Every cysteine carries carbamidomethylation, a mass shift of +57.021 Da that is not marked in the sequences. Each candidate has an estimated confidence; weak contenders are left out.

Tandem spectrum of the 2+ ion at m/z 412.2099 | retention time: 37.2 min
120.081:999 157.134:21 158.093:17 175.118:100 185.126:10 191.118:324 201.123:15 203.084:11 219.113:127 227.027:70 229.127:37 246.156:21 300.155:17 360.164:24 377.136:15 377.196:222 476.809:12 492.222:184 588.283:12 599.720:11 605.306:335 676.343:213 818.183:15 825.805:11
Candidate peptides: {"FALDMAR": "99%"}
Modifications: none
Precursor error: -0.7 ppm
Protein match: Scaffold protein ILK (ILK, Q13418)
Residues: 297-303
Protein's organism: Homo sapiens
Observed mass: 822.405 Da
Marked peaks: 120.081 (F immonium), 605.306 (y5), 191.118 (a2), 377.196 (y3), 676.343 (y6), 492.222 (y4), 219.113 (b2), 175.118 (y1), 229.127 (y2-NH3), 157.134 (int(AL-CO)), 246.156 (y2), 300.155 (int(ALD)), 158.093 (y1-NH3), 588.283 (y5-NH3), 203.084 (int(MA)), 185.126 (int(AL))

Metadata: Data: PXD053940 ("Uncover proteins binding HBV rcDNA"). The sample originates from Homo sapiens. Biotinylated HBV rcDNA on streptavidin magnetic beads incubated 5 min with HepG2-NTCP-K7 extract; washed, proteins eluted in 8 M urea, digested; LC-MS/MS on Orbitrap Exploris 480. Conditions of this sample: strain: HepG2-NTCP-K7; material: cell extract; time: 5 min; extract: streptavidin bead pull-down, urea elution. The peptides come from proteins digested with trypsin. The spectra come from Orbitrap Exploris 480, and fragmentation was by HCD.